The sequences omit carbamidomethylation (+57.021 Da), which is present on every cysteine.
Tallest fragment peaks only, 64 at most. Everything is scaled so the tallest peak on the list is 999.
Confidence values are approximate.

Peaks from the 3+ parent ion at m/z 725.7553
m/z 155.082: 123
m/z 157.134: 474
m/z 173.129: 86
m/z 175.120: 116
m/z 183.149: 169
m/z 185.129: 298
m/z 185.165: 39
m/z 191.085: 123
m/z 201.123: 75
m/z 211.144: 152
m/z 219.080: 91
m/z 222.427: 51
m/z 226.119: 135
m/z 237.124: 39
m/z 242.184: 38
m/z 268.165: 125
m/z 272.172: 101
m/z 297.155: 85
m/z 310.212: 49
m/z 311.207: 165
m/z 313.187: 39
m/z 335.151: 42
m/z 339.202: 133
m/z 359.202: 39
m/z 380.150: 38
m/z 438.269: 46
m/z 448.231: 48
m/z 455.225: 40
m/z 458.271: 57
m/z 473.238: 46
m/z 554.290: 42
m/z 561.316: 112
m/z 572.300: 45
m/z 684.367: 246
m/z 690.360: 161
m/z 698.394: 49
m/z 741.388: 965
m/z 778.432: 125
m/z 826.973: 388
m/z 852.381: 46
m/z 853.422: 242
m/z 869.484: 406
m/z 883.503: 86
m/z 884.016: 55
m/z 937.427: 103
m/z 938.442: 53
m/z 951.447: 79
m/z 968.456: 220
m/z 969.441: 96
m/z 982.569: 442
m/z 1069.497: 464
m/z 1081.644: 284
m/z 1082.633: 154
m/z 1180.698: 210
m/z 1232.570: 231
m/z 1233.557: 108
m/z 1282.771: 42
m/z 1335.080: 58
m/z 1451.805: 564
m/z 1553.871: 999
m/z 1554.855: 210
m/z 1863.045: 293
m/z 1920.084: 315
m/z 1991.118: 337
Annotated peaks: 155.082 = int GP, 157.134 = a2, 173.129 = int VT-CO, 175.120 = y1, 183.149 = int PL-CO, 185.129 = b2, 201.123 = int VT, 211.144 = int PL, 226.119 = int AGP, 242.184 = int LK, 268.165 = int GPL, 272.172 = y2, 310.212 = int PLV, 313.187 = b4, 339.202 = int IAGP, 359.202 = y3, 458.271 = y4, 684.367 = y6, 698.394 = y13²⁺, 741.388 = y7, 826.973 = y16²⁺, 869.484 = y8, 883.503 = y17²⁺, 982.569 = y9, 1081.644 = y10, 1180.698 = y11, 1553.871 = y15, 1863.045 = y18, 1920.084 = y19, 1991.118 = y20
Best match: AIAGPLVTGNTVVLKGPEVSPR (very strong, 99%)
Modifications: none
Elemental formula: C97H167N27O29
Monoisotopic mass: 2174.2423 Da
Precursor error: +0.8 ppm
Intensity explained: 64%
Cleavages seen: 17 of 21
Order not shown by the fragments: A1-I2, T8-G9, N10-T11, P17-E18

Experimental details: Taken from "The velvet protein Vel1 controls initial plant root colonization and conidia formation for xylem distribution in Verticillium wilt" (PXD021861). Material from Verticillium dahliae JR2 was analysed. Sample details: strain: JR2; material: mycelium; medium: potato dextrose medium; time: 72 h growth; extract: GFP-Trap affinity pull-down. Digested with trypsin. The instrument was Q Exactive HF. Peaks come from MaxQuant's processed lists, in which most multiply charged fragments are given as 1+.